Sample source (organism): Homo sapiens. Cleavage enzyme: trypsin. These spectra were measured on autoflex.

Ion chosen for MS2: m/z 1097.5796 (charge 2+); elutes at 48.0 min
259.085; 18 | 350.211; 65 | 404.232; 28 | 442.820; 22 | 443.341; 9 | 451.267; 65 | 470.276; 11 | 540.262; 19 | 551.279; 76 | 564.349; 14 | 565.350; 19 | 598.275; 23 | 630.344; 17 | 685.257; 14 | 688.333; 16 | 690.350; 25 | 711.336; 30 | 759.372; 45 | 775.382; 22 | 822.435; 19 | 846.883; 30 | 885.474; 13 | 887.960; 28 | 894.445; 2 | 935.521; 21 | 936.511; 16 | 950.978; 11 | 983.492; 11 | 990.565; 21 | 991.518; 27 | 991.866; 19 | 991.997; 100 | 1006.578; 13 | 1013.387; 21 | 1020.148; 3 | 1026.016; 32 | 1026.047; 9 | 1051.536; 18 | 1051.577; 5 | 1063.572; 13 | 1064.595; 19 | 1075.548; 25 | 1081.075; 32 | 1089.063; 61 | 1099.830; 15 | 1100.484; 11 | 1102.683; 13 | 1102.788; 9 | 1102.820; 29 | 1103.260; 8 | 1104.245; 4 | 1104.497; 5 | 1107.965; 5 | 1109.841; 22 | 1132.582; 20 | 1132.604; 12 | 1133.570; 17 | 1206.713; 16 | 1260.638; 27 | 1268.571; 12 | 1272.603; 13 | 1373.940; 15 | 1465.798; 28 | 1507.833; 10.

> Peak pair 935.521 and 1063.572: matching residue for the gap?
Measured gap 128.051 versus residue mass 128.059: a match to glutamine (Q).

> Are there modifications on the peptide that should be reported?
None to report.

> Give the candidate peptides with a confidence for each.
IVHTIEEIQGLTTAHEQFK, 99%

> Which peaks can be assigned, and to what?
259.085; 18 none | 350.211; 65 none | 404.232; 28 none | 442.820; 22 none | 443.341; 9 none | 451.267; 65 b4 | 470.276; 11 none | 540.262; 19 none | 551.279; 76 y4 | 564.349; 14 b5 | 565.350; 19 none | 598.275; 23 none | 630.344; 17 none | 685.257; 14 none | 688.333; 16 y5 | 690.350; 25 none | 711.336; 30 none | 759.372; 45 y6 | 775.382; 22 none | 822.435; 19 b7 | 846.883; 30 none | 885.474; 13 none | 887.960; 28 none | 894.445; 2 none | 935.521; 21 b8 | 936.511; 16 none | 950.978; 11 b17++ | 983.492; 11 none | 990.565; 21 none | 991.518; 27 y17++ | 991.866; 19 none | 991.997; 100 none | 1006.578; 13 none | 1013.387; 21 none | 1020.148; 3 none | 1026.016; 32 none | 1026.047; 9 none | 1051.536; 18 none | 1051.577; 5 none | 1063.572; 13 b9 | 1064.595; 19 none | 1075.548; 25 none | 1081.075; 32 none | 1089.063; 61 precursor-NH3++ | 1099.830; 15 none | 1100.484; 11 none | 1102.683; 13 none | 1102.788; 9 none | 1102.820; 29 none | 1103.260; 8 none | 1104.245; 4 none | 1104.497; 5 none | 1107.965; 5 none | 1109.841; 22 none | 1132.582; 20 none | 1132.604; 12 none | 1133.570; 17 none | 1206.713; 16 none | 1260.638; 27 none | 1268.571; 12 none | 1272.603; 13 none | 1373.940; 15 none | 1465.798; 28 none | 1507.833; 10 none.

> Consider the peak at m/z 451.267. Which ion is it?
m/z 451.267 is labelled b4, which refers to the first 4 residues (IVHT), charge 1+.

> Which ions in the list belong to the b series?
b4, b5, b7, b8, b9 and b17.

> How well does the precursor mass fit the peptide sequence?
The error is +0.8 ppm, given a calculated m/z of 1097.5788.